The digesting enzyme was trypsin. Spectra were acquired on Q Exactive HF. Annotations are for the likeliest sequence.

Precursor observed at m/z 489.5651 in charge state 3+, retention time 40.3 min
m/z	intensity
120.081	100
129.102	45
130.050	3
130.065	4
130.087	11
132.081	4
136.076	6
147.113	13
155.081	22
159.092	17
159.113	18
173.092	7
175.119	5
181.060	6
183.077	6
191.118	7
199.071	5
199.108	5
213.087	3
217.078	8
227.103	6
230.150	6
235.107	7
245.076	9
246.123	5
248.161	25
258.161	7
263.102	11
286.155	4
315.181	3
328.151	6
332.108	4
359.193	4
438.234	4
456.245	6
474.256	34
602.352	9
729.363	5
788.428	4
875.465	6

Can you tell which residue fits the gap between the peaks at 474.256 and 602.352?
For a gap of 128.096, the match is lysine (K), with residue mass 128.095.

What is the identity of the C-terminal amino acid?
K, that is, lysine.

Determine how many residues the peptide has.
Number of residues: 12.

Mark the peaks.
120.081,imm(F)
129.102,y1-18
474.256,y4
248.161,y2
159.092,imm(W)
147.113,y1
130.087,y1-17
263.102,int FD
245.076,int DE
602.352,y5
173.092,a2
235.107,int FD-28
875.465,y7
456.245,y4-18
227.103,int PE
183.077,b2-18
230.150,y2-18
328.151,int PET
199.108,int PE-28
788.428,y6
332.108,int DES
359.193,y3-18
438.234,y7(2+)
315.181,int WK

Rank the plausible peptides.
{"EAFDESWKPETK": "99%"}

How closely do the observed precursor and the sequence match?
Taking 489.5648 as the calculated m/z, the error equals +0.6 ppm.

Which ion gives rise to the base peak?
What appears at m/z 120.081 is imm(F), namely the immonium ion of phenylalanine.